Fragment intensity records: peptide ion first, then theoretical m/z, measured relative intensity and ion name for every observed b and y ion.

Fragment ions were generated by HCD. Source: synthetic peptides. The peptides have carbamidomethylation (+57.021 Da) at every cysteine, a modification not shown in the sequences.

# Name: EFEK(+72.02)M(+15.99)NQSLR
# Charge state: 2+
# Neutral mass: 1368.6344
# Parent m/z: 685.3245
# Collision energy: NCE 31
# m/z (Th)	Height	Annotation
175.12	936	y1
277.12	268	b2
288.20	609	y2
375.24	999	y3
382.69	133	y6++
406.16	53	b3
482.75	421	y7++
498.21	32	b7++
503.29	526	y4
547.27	128	y8++
606.28	74	b4
617.34	959	y5
753.31	82	b5
764.37	808	y6
867.36	49	b6
964.49	449	y7
1093.53	395	y8
1240.60	22	y9

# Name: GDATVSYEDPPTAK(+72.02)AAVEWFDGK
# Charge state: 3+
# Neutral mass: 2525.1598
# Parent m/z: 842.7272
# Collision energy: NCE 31
# m/z (Th)	Height	Annotation
147.11	199	y1
173.06	43	b2
204.13	346	y2
244.09	214	b3
319.16	321	y3
345.14	165	b4
444.21	306	b5
466.23	269	y4
511.75	32	y9++
531.24	27	b6
611.81	50	y10++
652.31	270	y5
694.30	6	b7
746.38	90	y13++
781.35	366	y6
788.36	56	b15++
794.90	999	y14++
823.35	16	b8
880.42	402	y7
916.94	20	y16++
938.37	27	b9
951.46	293	y8
998.47	8	y17++
1022.49	430	y9
1035.43	23	b10
1177.56	24	y21++
1222.61	463	y10
1233.53	17	b12
1293.65	43	y11
1304.56	67	b13
1394.70	48	y12
1491.75	20	y13
1504.68	32	b14
1588.80	12	y14
1646.75	15	b16

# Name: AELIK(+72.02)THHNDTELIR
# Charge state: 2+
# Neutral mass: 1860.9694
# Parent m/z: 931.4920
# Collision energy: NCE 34
# m/z (Th)	Height	Annotation
175.12	373	y1
201.09	639	b2
288.20	58	y2
314.17	932	b3
401.29	178	y3
427.26	120	b4
499.26	216	y8++
567.79	238	y9++
618.31	147	y10++
627.37	58	b5
631.38	596	y5
718.37	349	y11++
731.35	91	b12++
746.40	93	y6
774.91	190	y12++
787.89	63	b13++
831.45	257	y13++
860.45	552	y7
865.48	98	b7
997.51	999	y8
1002.54	95	b8
1116.58	67	b9
1134.57	949	y9
1231.61	182	b10
1235.61	866	y10
1435.73	595	y11
1461.70	115	b12
1548.81	66	y12

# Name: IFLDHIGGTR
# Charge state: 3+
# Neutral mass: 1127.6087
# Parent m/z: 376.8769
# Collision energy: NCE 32
# m/z (Th)	Height	Annotation
175.12	235	y1
252.15	4	y5++
261.16	162	b2
276.17	19	y2
313.67	6	b5++
320.68	616	y6++
333.19	95	y3
378.19	472	y7++
390.21	999	y4
427.23	12	b8++
434.74	550	y8++
477.76	18	b9++
503.29	553	y5
508.27	844	y9++
626.33	102	b5
640.35	258	y6
755.38	416	y7
868.46	73	y8

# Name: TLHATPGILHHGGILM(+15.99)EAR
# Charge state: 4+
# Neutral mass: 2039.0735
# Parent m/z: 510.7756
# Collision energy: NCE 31
# m/z (Th)	Height	Annotation
175.12	883	y1
188.10	31	y3++
215.14	474	b2
246.16	382	y2
261.62	77	y4++
262.64	22	b5++
339.68	115	b7++
352.20	327	b3
375.20	643	y3
396.22	31	b8++
423.24	385	b4
431.57	308	b13+++
452.77	61	b9++
500.26	157	y9++
506.27	156	y14+++
522.23	999	y4
524.28	397	b5
555.97	63	b16+++
568.79	112	y10++
618.34	24	b12++
621.34	20	b6
635.32	355	y5
646.85	558	b13++
678.36	92	b7
681.87	12	y12++
703.39	900	b14++
710.38	479	y13++
758.91	103	y14++
759.93	37	b15++
791.44	154	b8
844.95	31	y16++
862.45	49	y8
904.53	110	b9
913.48	49	y17++
933.49	28	b18++
999.50	74	y9
1041.58	23	b10

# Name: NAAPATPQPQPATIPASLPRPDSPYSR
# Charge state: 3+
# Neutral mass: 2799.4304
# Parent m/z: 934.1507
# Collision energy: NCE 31
# m/z (Th)	Height	Annotation
175.12	79	y1
186.09	379	b2
257.12	362	b3
262.15	15	y2
411.19	24	y7++
425.21	27	y3
489.24	15	y8++
522.27	14	y4
526.26	187	b6
537.77	34	y9++
594.31	33	y10++
609.30	420	y5
623.31	40	b7
721.87	96	y13++
751.37	29	b8
778.41	51	y14++
821.38	43	y7
828.94	29	y15++
912.98	495	y17++
976.48	4	b10
977.01	14	y18++
977.48	3	y8
1025.54	878	y19++
1089.57	34	y20++
1138.10	999	y21++
1140.09	47	b23++
1188.62	121	y22++
1224.14	41	y23++
1245.62	12	b13
1272.66	431	y24++
1274.65	23	y11
1308.18	32	y25++
1455.76	4	b15
1727.91	8	y16
1824.96	7	y17

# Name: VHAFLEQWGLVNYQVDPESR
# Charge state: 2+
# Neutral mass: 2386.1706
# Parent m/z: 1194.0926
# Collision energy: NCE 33
# m/z (Th)	Height	Annotation
175.12	444	y1
237.13	464	b2
262.15	325	y2
308.17	619	b3
488.25	999	y4
603.27	265	y5
1376.68	330	y12

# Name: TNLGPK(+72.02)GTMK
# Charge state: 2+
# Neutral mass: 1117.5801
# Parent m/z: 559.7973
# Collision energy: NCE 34
# m/z (Th)	Height	Annotation
147.11	100	y1
216.10	897	b2
278.15	44	y2
329.18	60	b3
367.20	160	y6++
379.20	51	y3
386.20	14	b4
395.71	67	y7++
436.22	230	y4
452.25	49	y8++
636.34	76	y5
733.39	604	y6
790.41	999	y7
903.50	402	y8
1017.54	25	y9

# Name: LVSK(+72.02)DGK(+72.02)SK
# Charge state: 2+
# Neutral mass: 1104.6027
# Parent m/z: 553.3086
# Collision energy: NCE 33
# m/z (Th)	Height	Annotation
147.11	34	y1
213.16	225	b2
234.14	62	y2
300.19	27	b3
403.72	77	y6++
434.26	43	y3
447.23	135	y7++
491.28	206	y4
496.77	29	y8++
500.31	4	b4
606.31	707	y5
806.43	148	y6
872.47	5	b7
893.46	999	y7
992.53	99	y8

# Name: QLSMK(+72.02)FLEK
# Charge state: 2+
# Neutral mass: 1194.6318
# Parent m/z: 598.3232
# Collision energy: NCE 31
# m/z (Th)	Height	Annotation
147.11	999	y1
242.15	328	b2
276.16	586	y2
329.18	187	b3
389.24	367	y3
434.24	112	y6++
460.22	91	b4
477.75	20	y7++
525.27	34	b8++
536.31	556	y4
736.42	834	y5
867.46	197	y6
954.50	848	y7
1049.53	49	b8
1067.58	109	y8

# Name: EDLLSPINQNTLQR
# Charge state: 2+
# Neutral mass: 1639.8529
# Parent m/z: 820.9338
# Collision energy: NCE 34
# m/z (Th)	Height	Annotation
175.12	222	y1
245.08	403	b2
303.18	47	y2
358.16	288	b3
416.26	41	y3
471.24	13	b4
517.31	57	y4
542.30	81	y9++
558.28	30	b5
585.81	13	y10++
631.35	80	y5
759.41	95	y6
873.45	276	y7
986.54	91	y8
1083.59	999	y9
1170.62	572	y10
1283.71	109	y11